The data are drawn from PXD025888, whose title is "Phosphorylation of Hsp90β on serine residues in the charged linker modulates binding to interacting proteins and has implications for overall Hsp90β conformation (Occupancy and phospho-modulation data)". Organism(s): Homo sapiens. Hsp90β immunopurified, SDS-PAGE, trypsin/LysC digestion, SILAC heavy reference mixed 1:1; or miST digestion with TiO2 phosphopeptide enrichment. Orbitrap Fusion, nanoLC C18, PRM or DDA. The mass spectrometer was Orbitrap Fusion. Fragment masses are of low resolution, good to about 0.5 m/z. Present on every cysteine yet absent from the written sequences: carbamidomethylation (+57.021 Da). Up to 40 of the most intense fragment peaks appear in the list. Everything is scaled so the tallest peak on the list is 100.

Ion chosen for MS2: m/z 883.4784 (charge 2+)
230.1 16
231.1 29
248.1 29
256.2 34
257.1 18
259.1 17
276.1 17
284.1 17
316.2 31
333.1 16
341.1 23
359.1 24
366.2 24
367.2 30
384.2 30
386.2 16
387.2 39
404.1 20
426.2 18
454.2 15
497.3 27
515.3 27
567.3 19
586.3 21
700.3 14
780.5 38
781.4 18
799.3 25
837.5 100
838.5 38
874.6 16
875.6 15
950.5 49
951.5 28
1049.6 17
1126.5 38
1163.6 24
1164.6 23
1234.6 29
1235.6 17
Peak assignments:
ion	m/z
y2	256.2
y3	384.2
y4	497.3
y6	780.5
y7	837.5
y8	950.5
y9	1049.6
y10	1163.6
y11	1234.6
b2	276.1
b3	333.1
b4	404.1
y3-H2O	366.2
y3-NH3	367.2
b2-NH3	259.1
b3-NH3	316.2
b4-H2O	386.2
b4-NH3	387.2
b5-NH3	515.3
b6-NH3	586.3
b7-NH3	700.3
b8-NH3	799.3
a2	248.1
precursor-H2O++	874.6
y6 13C	781.4
y7 13C	838.5
y8 13C	951.5
y11 13C	1235.6
Putative peptide: QFGAQANVIGPWIQTK[Label:13C(6)15N(2)] - 99%
Modified residues: a heavy SILAC label on K16; Formula: C75[13C]6H124N20[15N]2O22; Monoisotopic mass: 1764.9403 Da; Bond coverage: 12 of 15; Protein: Alpha-actinin-1 (ACTN1, P12814); Position in protein: 634-649; Taxon: Homo sapiens; Neutral mass: 1764.942 Da